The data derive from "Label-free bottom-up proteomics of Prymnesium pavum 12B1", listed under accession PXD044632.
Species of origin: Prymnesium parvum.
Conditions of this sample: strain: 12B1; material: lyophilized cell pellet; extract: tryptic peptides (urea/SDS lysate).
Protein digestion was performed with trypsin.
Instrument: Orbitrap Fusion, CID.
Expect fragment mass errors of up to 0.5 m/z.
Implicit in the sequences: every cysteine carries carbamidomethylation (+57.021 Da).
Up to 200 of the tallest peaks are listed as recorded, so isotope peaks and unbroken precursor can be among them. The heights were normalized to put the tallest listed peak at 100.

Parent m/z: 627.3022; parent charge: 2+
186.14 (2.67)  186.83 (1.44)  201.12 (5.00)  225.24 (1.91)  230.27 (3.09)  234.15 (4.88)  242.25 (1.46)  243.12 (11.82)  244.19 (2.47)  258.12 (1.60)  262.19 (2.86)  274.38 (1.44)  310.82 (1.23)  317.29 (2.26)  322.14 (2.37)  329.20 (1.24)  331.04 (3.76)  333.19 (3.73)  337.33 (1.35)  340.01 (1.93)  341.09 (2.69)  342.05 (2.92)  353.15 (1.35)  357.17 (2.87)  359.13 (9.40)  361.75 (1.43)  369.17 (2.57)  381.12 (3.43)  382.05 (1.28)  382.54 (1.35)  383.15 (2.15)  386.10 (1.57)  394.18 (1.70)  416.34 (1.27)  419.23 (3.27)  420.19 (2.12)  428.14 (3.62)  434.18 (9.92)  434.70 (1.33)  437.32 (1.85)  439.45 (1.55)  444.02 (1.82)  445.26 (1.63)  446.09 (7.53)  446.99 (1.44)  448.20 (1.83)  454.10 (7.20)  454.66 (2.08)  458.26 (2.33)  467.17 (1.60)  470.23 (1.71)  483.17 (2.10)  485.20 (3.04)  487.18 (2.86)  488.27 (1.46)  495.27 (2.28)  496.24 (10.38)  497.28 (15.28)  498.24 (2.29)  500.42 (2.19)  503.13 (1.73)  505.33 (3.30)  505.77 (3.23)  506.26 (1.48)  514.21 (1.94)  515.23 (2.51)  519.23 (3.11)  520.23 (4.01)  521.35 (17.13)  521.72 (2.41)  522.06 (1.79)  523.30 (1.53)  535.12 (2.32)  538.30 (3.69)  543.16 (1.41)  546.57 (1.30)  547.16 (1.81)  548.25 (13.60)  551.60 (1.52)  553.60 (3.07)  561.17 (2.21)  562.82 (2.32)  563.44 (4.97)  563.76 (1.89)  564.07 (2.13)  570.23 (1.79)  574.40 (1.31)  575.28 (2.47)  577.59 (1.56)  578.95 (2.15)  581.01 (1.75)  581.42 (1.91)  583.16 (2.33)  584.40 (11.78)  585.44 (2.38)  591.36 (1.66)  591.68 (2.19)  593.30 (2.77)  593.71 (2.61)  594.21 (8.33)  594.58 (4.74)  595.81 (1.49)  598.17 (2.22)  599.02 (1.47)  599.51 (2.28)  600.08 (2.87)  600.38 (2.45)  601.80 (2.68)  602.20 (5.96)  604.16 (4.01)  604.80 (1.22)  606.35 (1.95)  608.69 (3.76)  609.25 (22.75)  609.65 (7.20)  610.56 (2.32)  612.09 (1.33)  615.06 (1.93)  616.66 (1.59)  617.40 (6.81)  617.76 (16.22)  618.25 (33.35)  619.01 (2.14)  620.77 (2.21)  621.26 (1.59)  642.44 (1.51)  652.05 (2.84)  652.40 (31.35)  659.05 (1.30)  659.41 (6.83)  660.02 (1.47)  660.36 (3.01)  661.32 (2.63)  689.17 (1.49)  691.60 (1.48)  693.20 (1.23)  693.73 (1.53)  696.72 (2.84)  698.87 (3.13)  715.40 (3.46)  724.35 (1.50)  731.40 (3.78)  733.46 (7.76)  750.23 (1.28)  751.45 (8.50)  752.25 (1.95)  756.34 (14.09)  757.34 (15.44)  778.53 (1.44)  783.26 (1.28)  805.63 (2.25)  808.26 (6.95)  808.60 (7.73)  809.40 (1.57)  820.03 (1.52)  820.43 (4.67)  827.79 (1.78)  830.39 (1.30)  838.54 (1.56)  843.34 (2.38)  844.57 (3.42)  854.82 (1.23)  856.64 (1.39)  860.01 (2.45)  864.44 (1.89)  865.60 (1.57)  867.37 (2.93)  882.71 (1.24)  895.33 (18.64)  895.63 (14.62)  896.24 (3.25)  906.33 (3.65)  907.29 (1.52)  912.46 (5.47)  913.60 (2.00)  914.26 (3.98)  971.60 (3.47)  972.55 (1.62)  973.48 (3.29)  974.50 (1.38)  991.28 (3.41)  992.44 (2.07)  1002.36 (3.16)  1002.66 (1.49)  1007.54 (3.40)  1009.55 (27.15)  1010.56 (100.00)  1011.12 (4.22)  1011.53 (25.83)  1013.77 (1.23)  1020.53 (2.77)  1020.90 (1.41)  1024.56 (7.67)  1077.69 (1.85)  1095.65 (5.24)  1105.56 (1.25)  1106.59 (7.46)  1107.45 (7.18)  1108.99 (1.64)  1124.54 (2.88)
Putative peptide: SAAESGVMSTVSK
How sure: 0.99
Modified residues: none; Molecular formula: C50H88N14O21S; Precursor error: -5.6 ppm; Share of listed intensity explained: 22%; Precursor neutral mass: 1252.590 Da; Order not shown by the fragments: S1-A2, S5-G6, S12-K13
Peak identities:
b3 230.27
y2 234.15
y3 333.19
b4 359.13
b5-H2O 428.14
y4 434.18
y5 521.35
y11++ 548.25
b7-H2O 584.40
b7-H2O iso1 585.44
parent-H2O++ 618.25
y6 652.40
b8-H2O 715.40
y7 751.45
y7 iso1 752.25
b9 820.43
y9 895.33
b11 1020.53
y10 1024.56
y11 1095.65